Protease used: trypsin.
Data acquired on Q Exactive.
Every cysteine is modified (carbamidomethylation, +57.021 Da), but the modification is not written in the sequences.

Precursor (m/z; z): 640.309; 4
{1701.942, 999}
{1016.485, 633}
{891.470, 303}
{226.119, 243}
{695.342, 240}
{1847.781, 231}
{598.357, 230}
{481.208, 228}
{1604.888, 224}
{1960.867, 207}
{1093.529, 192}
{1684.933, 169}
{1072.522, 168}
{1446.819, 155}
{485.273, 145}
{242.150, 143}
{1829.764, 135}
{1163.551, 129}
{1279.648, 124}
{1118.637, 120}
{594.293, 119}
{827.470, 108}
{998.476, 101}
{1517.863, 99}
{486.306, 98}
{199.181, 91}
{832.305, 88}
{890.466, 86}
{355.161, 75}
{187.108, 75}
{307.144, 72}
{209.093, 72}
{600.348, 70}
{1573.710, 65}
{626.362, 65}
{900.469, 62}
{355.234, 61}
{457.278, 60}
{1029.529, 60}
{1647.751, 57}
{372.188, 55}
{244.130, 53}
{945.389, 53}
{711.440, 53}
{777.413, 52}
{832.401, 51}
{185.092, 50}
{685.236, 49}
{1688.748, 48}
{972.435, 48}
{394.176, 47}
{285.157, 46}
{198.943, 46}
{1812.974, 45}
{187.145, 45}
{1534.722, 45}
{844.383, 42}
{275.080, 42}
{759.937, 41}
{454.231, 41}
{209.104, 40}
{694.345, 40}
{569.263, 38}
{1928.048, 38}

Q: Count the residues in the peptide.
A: Peptide length = 23 residues.

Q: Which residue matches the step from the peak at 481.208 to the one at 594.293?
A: The difference is 113.085, which corresponds to leucine or isoleucine (L/I), residue mass 113.084.

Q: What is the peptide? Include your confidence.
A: DKGAIIICNSDAHFPSHTISSCK
Reliability: near certain

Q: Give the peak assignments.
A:
* 1016.49 = y9
* 226.12 = b2-H2O
* 695.34 = y6
* 1847.78 = y16
* 598.36 = b6
* 481.21 = y4
* 1960.87 = y17
* 485.27 = b5
* 242.15 = int GAI
* 1829.76 = y16-H2O
* 1163.55 = y10
* 594.29 = y5
* 998.48 = y9-H2O
* 355.16 = b4-NH3
* 307.14 = y2
* 1573.71 = y14
* 355.23 = int GAII
* 457.28 = a5
* 372.19 = b4
* 244.13 = b2
* 711.44 = b7
* 832.40 = y7
* 185.09 = int PS
* 394.18 = y3
* 844.38 = y15++
* 275.08 = int CN
* 209.10 = int AH